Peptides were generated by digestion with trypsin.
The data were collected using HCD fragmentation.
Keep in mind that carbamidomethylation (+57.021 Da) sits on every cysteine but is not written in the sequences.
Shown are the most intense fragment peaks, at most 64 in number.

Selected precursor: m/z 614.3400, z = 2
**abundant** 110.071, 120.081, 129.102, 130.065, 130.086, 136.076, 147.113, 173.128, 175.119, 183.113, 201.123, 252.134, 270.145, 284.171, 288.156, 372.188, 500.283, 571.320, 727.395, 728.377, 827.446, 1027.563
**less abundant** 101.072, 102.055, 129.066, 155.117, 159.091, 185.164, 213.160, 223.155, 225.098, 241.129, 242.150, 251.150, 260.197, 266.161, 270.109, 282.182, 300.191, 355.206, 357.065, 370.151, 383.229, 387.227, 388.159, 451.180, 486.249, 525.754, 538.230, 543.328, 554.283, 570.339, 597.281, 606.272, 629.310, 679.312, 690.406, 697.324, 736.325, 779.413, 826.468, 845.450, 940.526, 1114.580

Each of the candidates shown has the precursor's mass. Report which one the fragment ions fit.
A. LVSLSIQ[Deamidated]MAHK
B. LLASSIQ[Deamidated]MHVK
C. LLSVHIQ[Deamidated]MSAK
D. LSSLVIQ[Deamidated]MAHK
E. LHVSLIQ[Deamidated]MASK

D fits best.

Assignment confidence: almost certain, 99%
Peak labels: 147.113 y1, 284.171 y2, 355.206 y3, 486.249 y4, 728.377 y6, 827.446 y7, 940.526 y8, 1027.563 y9, 1114.580 y10, 201.123 b2, 288.156 b3, 129.102 y1-H2O, 130.086 y1-NH3, 266.161 y2-H2O, 183.113 b2-H2O, 270.145 b3-H2O, 383.229 b4-H2O, 173.128 a2, 185.164 int LV-CO, 213.160 int LV, 282.182 int SLV-H2O, 300.191 int SLV, 110.071 H immonium